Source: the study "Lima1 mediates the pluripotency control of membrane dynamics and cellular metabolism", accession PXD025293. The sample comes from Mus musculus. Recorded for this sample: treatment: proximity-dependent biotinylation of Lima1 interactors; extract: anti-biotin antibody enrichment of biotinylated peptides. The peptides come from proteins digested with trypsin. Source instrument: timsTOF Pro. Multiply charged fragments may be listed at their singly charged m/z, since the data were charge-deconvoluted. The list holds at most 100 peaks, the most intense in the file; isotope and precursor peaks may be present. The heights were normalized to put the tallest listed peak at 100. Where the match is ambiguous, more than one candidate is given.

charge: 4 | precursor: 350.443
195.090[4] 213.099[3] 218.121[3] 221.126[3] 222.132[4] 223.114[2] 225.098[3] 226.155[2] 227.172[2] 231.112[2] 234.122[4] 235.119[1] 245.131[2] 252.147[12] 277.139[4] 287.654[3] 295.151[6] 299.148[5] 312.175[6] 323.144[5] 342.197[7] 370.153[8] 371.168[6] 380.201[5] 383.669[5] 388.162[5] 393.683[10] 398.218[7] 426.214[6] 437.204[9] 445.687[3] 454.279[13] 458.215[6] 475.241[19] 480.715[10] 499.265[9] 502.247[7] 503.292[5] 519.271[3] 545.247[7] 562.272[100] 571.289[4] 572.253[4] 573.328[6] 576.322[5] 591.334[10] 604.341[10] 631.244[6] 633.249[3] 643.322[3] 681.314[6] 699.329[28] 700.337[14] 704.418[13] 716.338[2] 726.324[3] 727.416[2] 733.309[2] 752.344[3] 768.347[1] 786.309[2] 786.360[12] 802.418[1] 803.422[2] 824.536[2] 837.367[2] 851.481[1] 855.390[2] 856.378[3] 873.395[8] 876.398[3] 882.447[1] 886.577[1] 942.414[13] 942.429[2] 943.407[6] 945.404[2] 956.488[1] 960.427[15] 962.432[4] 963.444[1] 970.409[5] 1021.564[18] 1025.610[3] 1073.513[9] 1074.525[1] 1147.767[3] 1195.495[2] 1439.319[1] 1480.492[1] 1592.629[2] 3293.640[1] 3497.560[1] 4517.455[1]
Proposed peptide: IIVLSSSHSYHR
Confidence in the match: confident, 99%
Modified residues: none; Calculated monoisotopic mass: 1397.7415 Da; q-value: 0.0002; Protein match: Proteasome assembly chaperone 2 (Psmg2, Q9EST4); Taxon: Mus musculus; Neutral mass: 1397.743 Da; Residues the ladder does not order: H11-R12
Assigned peaks:
m/z 225.098: internal-SH
m/z 227.172: b(2)
m/z 295.151: y(2)-NH3
m/z 312.175: y(2)
m/z 388.162: internal-HSY
m/z 393.683: y(6)^2
m/z 437.204: y(7)^2
m/z 458.215: y(3)-NH3
m/z 475.241: y(3)
m/z 480.715: y(8)^2
m/z 545.247: y(4)-NH3
m/z 562.272: y(4)
m/z 681.314: y(5)-H2O
m/z 699.329: y(5)
m/z 700.337: y(5)+i
m/z 768.347: y(6)-H2O
m/z 786.360: y(6)
m/z 855.390: y(7)-H2O
m/z 856.378: y(7)-NH3
m/z 873.395: y(7)
m/z 942.414: y(8)-H2O
m/z 960.427: y(8)
m/z 1073.513: y(9)
m/z 1074.525: y(9)+i